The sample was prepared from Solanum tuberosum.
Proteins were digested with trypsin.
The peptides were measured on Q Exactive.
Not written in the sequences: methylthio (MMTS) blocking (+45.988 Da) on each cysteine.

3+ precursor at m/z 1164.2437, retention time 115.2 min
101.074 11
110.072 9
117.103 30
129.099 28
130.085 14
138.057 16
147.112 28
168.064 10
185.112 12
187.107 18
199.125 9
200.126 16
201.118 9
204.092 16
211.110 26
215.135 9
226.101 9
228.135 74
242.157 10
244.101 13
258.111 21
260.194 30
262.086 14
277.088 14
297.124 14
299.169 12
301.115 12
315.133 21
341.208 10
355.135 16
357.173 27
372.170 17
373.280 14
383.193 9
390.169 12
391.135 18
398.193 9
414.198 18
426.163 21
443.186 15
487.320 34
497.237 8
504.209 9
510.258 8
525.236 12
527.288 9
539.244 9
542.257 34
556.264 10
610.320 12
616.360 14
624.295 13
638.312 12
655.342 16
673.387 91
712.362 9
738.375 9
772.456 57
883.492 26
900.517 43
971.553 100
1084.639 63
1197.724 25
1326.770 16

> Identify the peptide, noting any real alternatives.
VQENALTGTTTKADDASEANM(ox)ELLAQVGENLLK
Match probability: 0.99

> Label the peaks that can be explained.
130.085 y1-17
147.112 y1
211.110 b2-17
228.135 b2
258.111 internal-QE
260.194 y2
262.086 internal-NM(ox)
277.088 internal-M(ox)E
301.115 internal-GEN
357.173 b3
373.280 y3
390.169 internal-M(ox)EL
414.198 internal-QVGE
443.186 internal-QENA
487.320 y4
504.209 internal-NM(ox)EL
525.236 b5-17
542.257 b5
616.360 y5
638.312 b6-17
655.342 b6
673.387 y6
738.375 b7-18
772.456 y7
883.492 y8-17
900.517 y8
971.553 y9
1084.639 y10
1197.724 y11
1326.770 y12

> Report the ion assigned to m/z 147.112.
The peak at m/z 147.112 is y1: the last residue (K), charge 1+.

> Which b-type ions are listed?
b2, b3, b5 and b6.

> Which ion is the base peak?
m/z 971.553 represents y9, namely the last 9 residues (AQVGENLLK), charge 1+.